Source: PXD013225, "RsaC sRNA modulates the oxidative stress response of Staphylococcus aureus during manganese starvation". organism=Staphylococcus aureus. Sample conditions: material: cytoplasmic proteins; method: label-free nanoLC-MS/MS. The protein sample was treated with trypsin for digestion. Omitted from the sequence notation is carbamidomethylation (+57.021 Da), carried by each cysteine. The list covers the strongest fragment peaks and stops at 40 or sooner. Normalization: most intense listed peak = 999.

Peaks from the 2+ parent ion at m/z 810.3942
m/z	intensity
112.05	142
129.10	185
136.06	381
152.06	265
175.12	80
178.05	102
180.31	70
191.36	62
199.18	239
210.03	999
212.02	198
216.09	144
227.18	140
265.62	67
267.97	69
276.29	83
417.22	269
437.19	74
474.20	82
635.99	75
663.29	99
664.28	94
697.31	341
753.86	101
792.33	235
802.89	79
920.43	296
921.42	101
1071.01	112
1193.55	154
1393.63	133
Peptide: IIAECIKEMDQGGR 99%
Mods: only the fixed ones | Elemental formula: C66H114N20O23S2 | Calculated mass: 1618.7807 Da | Share of listed intensity explained: 40% | Backbone bonds with an ion: 8 of 13 | Protein match: S-adenosylmethionine:tRNA ribosyltransferase-isomerase (queA, P65950) | Organism: Staphylococcus aureus | Residues the ladder does not order: A3-E4, C5-I6, M9-D10, Q11-G13
Explained peaks:
112.05	142	n/a
129.10	185	n/a
136.06	381	n/a
152.06	265	n/a
175.12	80	y1
178.05	102	n/a
180.31	70	n/a
191.36	62	n/a
199.18	239	a2
210.03	999	n/a
212.02	198	n/a
216.09	144	n/a
227.18	140	b2
265.62	67	n/a
267.97	69	n/a
276.29	83	n/a
417.22	269	y4
437.19	74	n/a
474.20	82	internal-IAEC
635.99	75	n/a
663.29	99	y6
664.28	94	n/a
697.31	341	y12²⁺
753.86	101	y13²⁺
792.33	235	y7
802.89	79	n/a
920.43	296	y8
921.42	101	n/a
1071.01	112	n/a
1193.55	154	y10
1393.63	133	y12